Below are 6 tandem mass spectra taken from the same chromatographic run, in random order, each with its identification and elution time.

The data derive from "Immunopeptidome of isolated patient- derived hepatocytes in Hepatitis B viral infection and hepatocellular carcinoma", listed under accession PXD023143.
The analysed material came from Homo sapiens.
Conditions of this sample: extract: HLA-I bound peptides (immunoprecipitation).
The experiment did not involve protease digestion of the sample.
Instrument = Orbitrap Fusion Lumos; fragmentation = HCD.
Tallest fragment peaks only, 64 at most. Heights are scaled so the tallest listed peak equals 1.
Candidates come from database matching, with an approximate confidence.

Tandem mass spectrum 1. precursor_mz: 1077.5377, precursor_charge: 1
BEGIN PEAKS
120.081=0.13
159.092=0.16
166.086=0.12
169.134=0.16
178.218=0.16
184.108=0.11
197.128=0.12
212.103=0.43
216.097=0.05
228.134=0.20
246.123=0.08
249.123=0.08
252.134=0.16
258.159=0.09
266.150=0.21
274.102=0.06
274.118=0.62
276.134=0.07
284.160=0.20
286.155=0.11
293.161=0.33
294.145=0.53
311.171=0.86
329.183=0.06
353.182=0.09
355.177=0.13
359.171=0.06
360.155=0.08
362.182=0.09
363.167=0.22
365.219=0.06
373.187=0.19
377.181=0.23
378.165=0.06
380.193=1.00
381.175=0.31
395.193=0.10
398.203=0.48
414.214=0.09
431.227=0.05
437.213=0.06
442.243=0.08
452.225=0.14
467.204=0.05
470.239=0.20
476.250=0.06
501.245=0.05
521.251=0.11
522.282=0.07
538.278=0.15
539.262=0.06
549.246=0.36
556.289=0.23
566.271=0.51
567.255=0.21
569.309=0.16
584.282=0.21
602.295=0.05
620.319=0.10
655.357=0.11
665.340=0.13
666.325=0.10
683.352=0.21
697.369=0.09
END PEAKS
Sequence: NPVSWVQTF, probability 0.99
Peak identities: 120.081 -> Imm-F; 159.092 -> Imm-W; 166.086 -> y1; 169.134 -> int PV-CO; 184.108 -> a2; 197.128 -> int PV; 212.103 -> b2; 228.134 -> int VQ; 246.123 -> int SW-CO; 249.123 -> y2-H2O; 258.159 -> int WV-CO; 266.150 -> int PVS-H2O; 274.118 -> int SW; 284.160 -> int PVS; 286.155 -> int WV; 311.171 -> b3; 329.183 -> int VQT; 355.177 -> int VSW-H2O; 373.187 -> int VSW; 377.181 -> y3-H2O; 380.193 -> b4-H2O; 381.175 -> b4-NH3; 395.193 -> y3; 398.203 -> b4; 414.214 -> int WVQ; 470.239 -> int PVSW; 476.250 -> y4-H2O; 501.245 -> int SWVQ; 556.289 -> a5; 566.271 -> b5-H2O; 567.255 -> b5-NH3; 569.309 -> int PVSWV; 584.282 -> b5; 655.357 -> a6; 665.340 -> b6-H2O; 666.325 -> b6-NH3; 683.352 -> b6; 697.369 -> int PVSWVQ
RT: 88.2 min

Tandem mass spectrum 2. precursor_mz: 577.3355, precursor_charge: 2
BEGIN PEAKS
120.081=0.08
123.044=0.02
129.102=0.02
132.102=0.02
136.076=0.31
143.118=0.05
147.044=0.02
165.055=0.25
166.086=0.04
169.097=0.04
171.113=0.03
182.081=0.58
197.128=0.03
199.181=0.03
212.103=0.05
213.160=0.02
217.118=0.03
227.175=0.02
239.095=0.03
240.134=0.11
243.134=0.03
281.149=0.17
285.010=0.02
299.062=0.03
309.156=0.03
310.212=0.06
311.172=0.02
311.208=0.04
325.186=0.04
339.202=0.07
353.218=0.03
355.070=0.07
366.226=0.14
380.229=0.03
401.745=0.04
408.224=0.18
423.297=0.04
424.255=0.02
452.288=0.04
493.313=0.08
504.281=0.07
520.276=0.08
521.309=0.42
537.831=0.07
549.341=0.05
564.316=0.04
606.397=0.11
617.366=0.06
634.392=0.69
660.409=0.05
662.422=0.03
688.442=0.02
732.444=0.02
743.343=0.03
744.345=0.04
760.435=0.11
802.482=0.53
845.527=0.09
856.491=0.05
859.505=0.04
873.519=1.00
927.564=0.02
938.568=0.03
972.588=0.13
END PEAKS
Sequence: LPNPVIPAAVY, probability 0.98
Peak identities: 136.076 -> Imm-Y; 143.118 -> int AV-CO; 169.097 -> int PA; 171.113 -> int AV; 182.081 -> y1; 197.128 -> int PV; 212.103 -> int PN; 213.160 -> int VI; 240.134 -> int PAA; 281.149 -> y2; 309.156 -> int PNP; 310.212 -> int PVI; 311.172 -> int NPV; 325.186 -> b3; 339.202 -> int PAAV; 353.218 -> int IPAA; 408.224 -> int PNPV; 424.255 -> int NPVI; 493.313 -> a5; 504.281 -> b5-NH3; 520.276 -> y5; 521.309 -> b5; 549.341 -> int PVIPAA; 606.397 -> a6; 617.366 -> b6-NH3; 634.392 -> b6; 802.482 -> b8; 845.527 -> a9; 856.491 -> b9-NH3; 873.519 -> b9; 972.588 -> b10
RT: 86.3 min

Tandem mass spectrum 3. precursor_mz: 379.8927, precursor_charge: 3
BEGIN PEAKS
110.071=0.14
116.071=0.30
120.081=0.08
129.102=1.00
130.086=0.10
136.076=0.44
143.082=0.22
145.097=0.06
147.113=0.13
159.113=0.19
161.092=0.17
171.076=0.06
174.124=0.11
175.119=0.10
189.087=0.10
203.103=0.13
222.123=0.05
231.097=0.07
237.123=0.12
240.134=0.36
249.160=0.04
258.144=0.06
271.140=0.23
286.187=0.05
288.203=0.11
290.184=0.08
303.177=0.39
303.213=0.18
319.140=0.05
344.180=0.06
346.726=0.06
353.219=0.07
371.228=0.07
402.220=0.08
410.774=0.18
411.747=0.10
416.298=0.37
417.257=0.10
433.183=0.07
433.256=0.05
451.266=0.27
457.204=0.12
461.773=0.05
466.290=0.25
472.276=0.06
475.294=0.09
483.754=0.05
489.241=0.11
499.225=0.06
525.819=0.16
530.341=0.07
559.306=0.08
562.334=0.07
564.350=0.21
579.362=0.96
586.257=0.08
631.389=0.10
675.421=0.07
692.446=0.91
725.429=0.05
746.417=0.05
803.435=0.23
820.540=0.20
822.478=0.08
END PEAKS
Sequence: STEKIYIRK, probability 0.99
Peak identities: 129.102 -> y1-H2O; 130.086 -> y1-NH3; 136.076 -> Imm-Y; 147.113 -> y1; 161.092 -> a2; 171.076 -> b2-H2O; 189.087 -> b2; 203.103 -> int TE-CO; 231.097 -> int TE; 240.134 -> int EK-H2O; 258.144 -> int EK; 286.187 -> y2-NH3; 290.184 -> y4²⁺; 303.213 -> y2; 346.726 -> y5²⁺; 353.219 -> int EKI-H2O; 371.228 -> int EKI; 410.774 -> y6²⁺; 416.298 -> y3; 433.256 -> int YIR; 466.290 -> y7-H2O²⁺; 472.276 -> int TEKI; 475.294 -> y7²⁺; 525.819 -> y8²⁺; 559.306 -> b5; 562.334 -> y4-NH3; 579.362 -> y4; 675.421 -> y5-NH3; 692.446 -> y5; 820.540 -> y6
RT: 29.5 min

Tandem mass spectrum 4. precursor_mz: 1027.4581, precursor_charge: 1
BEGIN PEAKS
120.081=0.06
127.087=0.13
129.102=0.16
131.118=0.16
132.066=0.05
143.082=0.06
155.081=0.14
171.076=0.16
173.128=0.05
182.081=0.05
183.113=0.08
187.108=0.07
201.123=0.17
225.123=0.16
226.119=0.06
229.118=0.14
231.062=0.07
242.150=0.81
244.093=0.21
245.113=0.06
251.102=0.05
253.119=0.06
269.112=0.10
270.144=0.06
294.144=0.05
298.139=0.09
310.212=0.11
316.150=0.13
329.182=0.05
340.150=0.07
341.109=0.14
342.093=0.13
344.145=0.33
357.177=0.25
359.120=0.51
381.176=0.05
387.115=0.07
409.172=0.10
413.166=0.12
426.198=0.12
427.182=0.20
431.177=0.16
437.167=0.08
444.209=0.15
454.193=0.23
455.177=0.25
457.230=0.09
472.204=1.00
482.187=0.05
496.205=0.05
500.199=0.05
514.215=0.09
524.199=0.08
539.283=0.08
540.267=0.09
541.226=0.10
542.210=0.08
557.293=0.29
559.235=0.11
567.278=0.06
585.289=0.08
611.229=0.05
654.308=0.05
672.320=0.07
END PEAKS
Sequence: LQDDISSSY, probability 0.99
Peak identities: 182.081 -> y1; 242.150 -> b2; 251.102 -> y2-H2O; 269.112 -> y2; 298.139 -> int DIS-H2O; 316.150 -> int DIS; 329.182 -> a3; 344.145 -> int DDI; 357.177 -> b3; 359.120 -> int QDD; 431.177 -> int DDIS; 444.209 -> a4; 454.193 -> b4-H2O; 455.177 -> b4-NH3; 472.204 -> b4; 557.293 -> a5; 567.278 -> b5-H2O; 585.289 -> b5; 654.308 -> b6-H2O; 672.320 -> b6
RT: 53.6 min

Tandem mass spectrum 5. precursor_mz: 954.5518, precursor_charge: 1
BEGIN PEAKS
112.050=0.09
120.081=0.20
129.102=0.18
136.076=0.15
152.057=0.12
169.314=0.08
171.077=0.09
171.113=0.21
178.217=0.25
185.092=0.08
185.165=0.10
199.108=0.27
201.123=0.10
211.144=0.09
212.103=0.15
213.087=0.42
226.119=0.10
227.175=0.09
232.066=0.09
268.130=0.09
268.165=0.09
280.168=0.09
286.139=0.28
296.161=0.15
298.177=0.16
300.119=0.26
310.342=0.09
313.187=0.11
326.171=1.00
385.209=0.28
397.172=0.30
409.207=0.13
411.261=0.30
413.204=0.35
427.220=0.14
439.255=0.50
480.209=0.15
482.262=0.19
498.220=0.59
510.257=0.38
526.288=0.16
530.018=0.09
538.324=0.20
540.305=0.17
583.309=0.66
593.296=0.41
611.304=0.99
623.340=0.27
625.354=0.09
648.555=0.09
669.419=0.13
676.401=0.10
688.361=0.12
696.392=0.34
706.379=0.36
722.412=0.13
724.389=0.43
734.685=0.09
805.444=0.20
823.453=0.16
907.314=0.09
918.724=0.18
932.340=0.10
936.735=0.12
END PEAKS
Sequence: TPSPDIIVL, probability 0.99
Peak identities: 171.113 -> a2; 199.108 -> b2; 286.139 -> b3; 300.119 -> int SPD; 326.171 -> int PDI; 397.172 -> int PSPD; 413.204 -> int SPDI; 439.255 -> int PDII; 480.209 -> b5-H2O; 498.220 -> b5; 510.257 -> int PSPDI; 538.324 -> int PDIIV; 583.309 -> a6; 593.296 -> b6-H2O; 611.304 -> b6; 623.340 -> int PSPDII; 669.419 -> y6; 696.392 -> a7; 706.379 -> b7-H2O; 724.389 -> b7; 805.444 -> b8-H2O; 823.453 -> b8
RT: 88.7 min

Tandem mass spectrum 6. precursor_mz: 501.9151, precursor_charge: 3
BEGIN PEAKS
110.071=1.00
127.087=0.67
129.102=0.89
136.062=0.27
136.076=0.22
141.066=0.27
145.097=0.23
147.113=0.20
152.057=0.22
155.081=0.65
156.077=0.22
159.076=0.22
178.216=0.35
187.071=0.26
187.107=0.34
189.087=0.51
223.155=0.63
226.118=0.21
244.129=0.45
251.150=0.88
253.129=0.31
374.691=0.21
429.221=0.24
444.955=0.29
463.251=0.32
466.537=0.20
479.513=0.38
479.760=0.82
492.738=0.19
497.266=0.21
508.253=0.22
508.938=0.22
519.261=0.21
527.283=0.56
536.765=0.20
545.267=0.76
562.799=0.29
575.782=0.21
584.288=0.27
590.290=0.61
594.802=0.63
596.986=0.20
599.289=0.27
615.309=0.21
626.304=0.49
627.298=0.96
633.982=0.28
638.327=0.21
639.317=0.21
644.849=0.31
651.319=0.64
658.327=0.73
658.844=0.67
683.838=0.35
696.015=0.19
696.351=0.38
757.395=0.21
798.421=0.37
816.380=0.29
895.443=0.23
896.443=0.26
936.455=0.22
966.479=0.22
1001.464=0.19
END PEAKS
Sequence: HLSEAAAQGRETPH, probability 0.99
Peak identities: 110.071 -> Imm-H; 156.077 -> y1; 223.155 -> a2; 251.150 -> b2; 253.129 -> y2; 519.261 -> y10²⁺; 575.782 -> b11²⁺; 626.304 -> b12²⁺; 627.298 -> y12²⁺; 639.317 -> y5; 683.838 -> y13²⁺; 696.351 -> y6; 895.443 -> y8; 966.479 -> y9
RT: 26.2 min